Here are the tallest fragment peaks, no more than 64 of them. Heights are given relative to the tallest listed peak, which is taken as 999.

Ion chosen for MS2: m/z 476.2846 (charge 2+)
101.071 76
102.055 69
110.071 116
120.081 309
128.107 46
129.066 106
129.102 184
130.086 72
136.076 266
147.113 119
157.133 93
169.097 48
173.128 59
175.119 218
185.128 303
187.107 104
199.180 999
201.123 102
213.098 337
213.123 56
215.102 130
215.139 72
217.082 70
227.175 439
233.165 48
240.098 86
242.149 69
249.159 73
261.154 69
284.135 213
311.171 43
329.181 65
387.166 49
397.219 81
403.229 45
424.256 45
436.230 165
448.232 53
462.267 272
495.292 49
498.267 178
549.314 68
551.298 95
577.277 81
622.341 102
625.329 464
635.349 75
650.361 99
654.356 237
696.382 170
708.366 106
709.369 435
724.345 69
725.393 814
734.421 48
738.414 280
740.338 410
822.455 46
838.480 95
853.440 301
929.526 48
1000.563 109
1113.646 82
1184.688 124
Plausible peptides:
* LLAGVTIAHG (prob. 99%)
Formula: C43H74N12O12 | Calculated mass: 950.5549 Da | Precursor mass error: -0.3 ppm | Backbone bonds with an ion: 7 of 9 | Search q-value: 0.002 | Measured neutral mass: 950.555 Da | Termini: one end was not made by the enzyme
Annotated peaks: imm(H) = 110.071; a2 = 199.180; y2 = 213.098; b2 = 227.175; int. LAG = 242.149; y3 = 284.135; int. AGVT = 329.181; y4 = 397.219; y5 = 498.267; y7 = 654.356; y8 = 725.393; y9 = 838.480

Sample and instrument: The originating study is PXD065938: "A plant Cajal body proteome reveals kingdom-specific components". Sample: Nicotiana benthamiana. Conditions of this sample: material: leaf nuclear fractions and isolated Cajal bodies; extract: fluorescence-activated sorted nuclei and particles, crosslink reversed; method: label-free, Orbitrap Exploris 480, top20 HCD; pooled peak list. Digest: trypsin. These are deconvoluted peaks, so an ion of higher charge, the precursor included, can appear at its 1+ m/z.